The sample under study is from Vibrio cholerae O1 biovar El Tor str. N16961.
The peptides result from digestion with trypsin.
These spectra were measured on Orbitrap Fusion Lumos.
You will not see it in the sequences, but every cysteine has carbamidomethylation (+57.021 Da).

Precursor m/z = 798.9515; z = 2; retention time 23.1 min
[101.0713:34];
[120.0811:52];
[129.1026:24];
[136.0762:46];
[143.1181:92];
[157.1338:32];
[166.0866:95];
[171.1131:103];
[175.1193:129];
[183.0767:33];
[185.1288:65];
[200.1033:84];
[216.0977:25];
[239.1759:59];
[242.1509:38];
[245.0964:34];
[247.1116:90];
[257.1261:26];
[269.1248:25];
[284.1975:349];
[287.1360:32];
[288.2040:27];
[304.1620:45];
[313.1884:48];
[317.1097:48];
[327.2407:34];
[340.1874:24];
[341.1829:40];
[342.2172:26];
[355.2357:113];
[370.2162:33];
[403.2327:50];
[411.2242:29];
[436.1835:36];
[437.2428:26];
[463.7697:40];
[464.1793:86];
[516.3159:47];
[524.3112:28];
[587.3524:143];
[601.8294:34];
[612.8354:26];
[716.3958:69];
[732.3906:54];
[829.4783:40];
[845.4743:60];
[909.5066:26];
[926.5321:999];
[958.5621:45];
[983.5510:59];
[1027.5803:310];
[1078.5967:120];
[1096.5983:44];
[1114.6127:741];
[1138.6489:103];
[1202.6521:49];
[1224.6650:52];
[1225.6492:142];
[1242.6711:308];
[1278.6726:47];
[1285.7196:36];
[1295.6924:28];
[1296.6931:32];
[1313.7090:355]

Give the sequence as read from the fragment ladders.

Precursor m/z = 798.9515, charge = 2+, neutral mass = 1595.888 Da.

y ions, from the C-terminus, starting at water plus a proton (19.018):
y1 175.1193: +156.1015 = R
y2 304.1620: +129.0427 = E
y3 403.2327: +99.0707 = V
y4 516.3159: +113.0832 = L/I
y5 587.3524: +71.0365 = A
y6 716.3958: +129.0434 = E
y7 829.4783: +113.0825 = L/I
y8 926.5321: +97.0538 = P
y9 1027.5803: +101.0482 = T
y10 1114.6127: +87.0324 = S
y11 1242.6711: +128.0584 = Q
y12 1313.7090: +71.0379 = A
Spacing between the final y ion and MH+: 283.19 = an unread stretch

b series from the N-terminal end, starting value H+ (1.007):
b2 171.1131: +170.1058 = possibly A + V, or G + L/I
b3 284.1975: +113.0844 = L/I
b4 355.2357: +71.0382 = A

These singly charged ions give only part of the sequence: {170.1058}LAQSTPLEALVER. L stands for leucine or isoleucine, which have the same mass.

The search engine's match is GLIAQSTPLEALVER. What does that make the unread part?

GL accounts for the 170.1058 gap (calc. 170.106).
Calculated mass 1595.888 Da; observed 1595.888 Da.

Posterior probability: 0.99
Matched peaks:
* 101.0713 = imm Q
* 143.1181 = a2
* 157.1338 = int IA-CO
* 171.1131 = b2
* 175.1193 = y1
* 185.1288 = int IA
* 200.1033 = int AQ
* 216.0977 = int QS
* 284.1975 = b3
* 287.1360 = y2-NH3
* 304.1620 = y2
* 313.1884 = int IAQ
* 327.2407 = a4
* 340.1874 = int PLE
* 355.2357 = b4
* 403.2327 = y3
* 411.2242 = int PLEA
* 463.7697 = y8^2+
* 516.3159 = y4
* 524.3112 = int PLEAL
* 587.3524 = y5
* 612.8354 = y11-H2O^2+
* 716.3958 = y6
* 829.4783 = y7
* 909.5066 = y8-NH3
* 926.5321 = y8
* 1027.5803 = y9
* 1096.5983 = y10-H2O
* 1114.6127 = y10
* 1224.6650 = y11-H2O
* 1225.6492 = y11-NH3
* 1242.6711 = y11
* 1295.6924 = y12-H2O
* 1296.6931 = y12-NH3
* 1313.7090 = y12